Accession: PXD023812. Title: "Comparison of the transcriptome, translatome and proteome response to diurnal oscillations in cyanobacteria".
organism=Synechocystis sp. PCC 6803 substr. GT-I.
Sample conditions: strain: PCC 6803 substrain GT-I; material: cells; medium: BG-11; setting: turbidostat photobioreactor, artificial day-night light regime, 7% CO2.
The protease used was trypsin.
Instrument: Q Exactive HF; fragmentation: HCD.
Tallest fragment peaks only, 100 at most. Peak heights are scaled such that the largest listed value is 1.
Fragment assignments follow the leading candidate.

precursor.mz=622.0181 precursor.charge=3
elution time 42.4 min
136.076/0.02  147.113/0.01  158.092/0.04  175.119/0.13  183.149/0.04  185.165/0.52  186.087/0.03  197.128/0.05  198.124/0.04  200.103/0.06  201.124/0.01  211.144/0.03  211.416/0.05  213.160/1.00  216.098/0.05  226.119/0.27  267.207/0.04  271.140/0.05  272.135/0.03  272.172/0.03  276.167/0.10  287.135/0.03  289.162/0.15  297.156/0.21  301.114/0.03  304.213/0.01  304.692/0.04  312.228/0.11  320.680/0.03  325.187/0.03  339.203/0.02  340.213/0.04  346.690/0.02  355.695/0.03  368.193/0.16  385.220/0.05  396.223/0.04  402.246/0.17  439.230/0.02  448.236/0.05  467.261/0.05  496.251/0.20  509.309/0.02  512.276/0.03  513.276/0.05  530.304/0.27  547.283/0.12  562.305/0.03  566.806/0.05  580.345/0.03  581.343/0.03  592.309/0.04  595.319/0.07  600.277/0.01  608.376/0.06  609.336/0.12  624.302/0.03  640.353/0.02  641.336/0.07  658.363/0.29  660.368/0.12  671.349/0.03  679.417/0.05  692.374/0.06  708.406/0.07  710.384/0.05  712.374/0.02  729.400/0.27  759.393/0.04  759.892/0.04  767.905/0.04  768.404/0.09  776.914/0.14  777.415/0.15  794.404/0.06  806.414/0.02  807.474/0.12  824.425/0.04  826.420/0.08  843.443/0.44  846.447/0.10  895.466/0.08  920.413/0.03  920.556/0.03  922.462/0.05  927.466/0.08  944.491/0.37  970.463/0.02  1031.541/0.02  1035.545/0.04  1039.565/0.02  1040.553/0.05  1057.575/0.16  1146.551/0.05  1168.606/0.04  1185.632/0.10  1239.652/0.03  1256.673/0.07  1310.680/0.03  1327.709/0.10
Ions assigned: 175.119 y1 +R, 289.162 y2 +N, 402.246 y3 +L, 530.304 y4 +Q, 658.363 y5 +Q, 729.400 y6 +A, 843.443 y7 +N, 944.491 y8 +T, 1057.575 y9 +L, 1185.632 y10 +Q, 1256.673 y11 +A, 1327.709 y12 +A, 776.914 y14++ +PQ, 213.160 b2 +VL, 312.228 b3 +V, 608.376 b6 +PQA, 679.417 b7 +A, 807.474 b8 +Q, 920.556 b9 +L, 158.092 y1-NH3, 272.135 y2-NH3, 385.220 y3-NH3, 513.276 y4-NH3, 641.336 y5-NH3, 712.374 y6-NH3, 826.420 y7-NH3, 927.466 y8-NH3, 1039.565 y9-H2O, 1040.553 y9-NH3, 1168.606 y10-NH3, 1239.652 y11-NH3, 1310.680 y12-NH3, 767.905 y14-H2O++, 768.404 y14-NH3++, 185.165 a2, 186.087 int(NA), 197.128 int(VP), 198.124 int(PQ-CO), 200.103 int(QA), 216.098 int(TN), 226.119 int(PQ), 271.140 int(QAA), 287.135 int(TNA), 297.156 int(PQA), 325.187 int(VPQ), 368.193 int(PQAA), 396.223 int(VPQA), 496.251 int(PQAAQ), 609.336 int(PQAAQL), 777.415 y14++ iso1
Suggested sequence: VLVPQAAQLTNAQQLNR [very high]
Modifications: none
Chemical formula: C80H138N26O25
Monoisotopic mass: 1863.0326 Da
Precursor mass error: -0.1 ppm
Cleavages seen: 14 of 16
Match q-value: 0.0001
Protein: Iron-sulfur cluster assembly SufBD family protein slr0076 (slr0076, Q55792)
Neutral mass: 1863.032 Da
Order not shown by the fragments: V1-L2, P4-Q5